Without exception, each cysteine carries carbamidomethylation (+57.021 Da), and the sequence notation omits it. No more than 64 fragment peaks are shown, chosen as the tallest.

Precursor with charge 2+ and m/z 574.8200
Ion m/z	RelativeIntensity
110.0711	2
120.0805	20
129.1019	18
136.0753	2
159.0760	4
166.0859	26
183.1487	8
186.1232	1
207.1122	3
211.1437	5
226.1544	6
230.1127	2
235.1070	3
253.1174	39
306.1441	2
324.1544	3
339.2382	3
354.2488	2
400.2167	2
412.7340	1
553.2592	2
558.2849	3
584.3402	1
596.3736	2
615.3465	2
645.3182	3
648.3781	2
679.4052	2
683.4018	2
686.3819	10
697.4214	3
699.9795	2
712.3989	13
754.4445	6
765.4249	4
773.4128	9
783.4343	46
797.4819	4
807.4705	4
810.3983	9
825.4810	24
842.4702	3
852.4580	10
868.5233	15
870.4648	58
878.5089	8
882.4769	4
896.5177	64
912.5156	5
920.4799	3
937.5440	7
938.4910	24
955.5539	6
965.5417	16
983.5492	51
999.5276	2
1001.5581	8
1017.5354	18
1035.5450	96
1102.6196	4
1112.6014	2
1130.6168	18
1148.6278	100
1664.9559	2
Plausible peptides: {"LPKKETGAASF": 0.99}
Share of listed intensity explained: 70%
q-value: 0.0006
Precursor neutral mass: 1147.625 Da
Peaks accounted for:
Imm-F: 120.0805
int TG: 159.0760
y1: 166.0859
a2: 183.1487
b2: 211.1437
int PK: 226.1544
int TGA: 230.1127
y2-H2O: 235.1070
y2: 253.1174
y3-H2O: 306.1441
y3: 324.1544
b3: 339.2382
int PKK: 354.2488
y6: 553.2592
int PKKET: 584.3402
b5: 596.3736
b6-H2O: 679.4052
b6: 697.4214
b7: 754.4445
a8: 797.4819
b8-H2O: 807.4705
y8: 810.3983
b8: 825.4810
a9: 868.5233
b9-H2O: 878.5089
b9: 896.5177
y9-H2O: 920.4799
y9: 938.4910
a10: 955.5539
b10-H2O: 965.5417
b10: 983.5492
y10-H2O: 1017.5354
y10: 1035.5450
p: 1148.6278

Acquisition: Proteolytic digestion was not part of the sample preparation. Acquisition instrument: Orbitrap Fusion Lumos.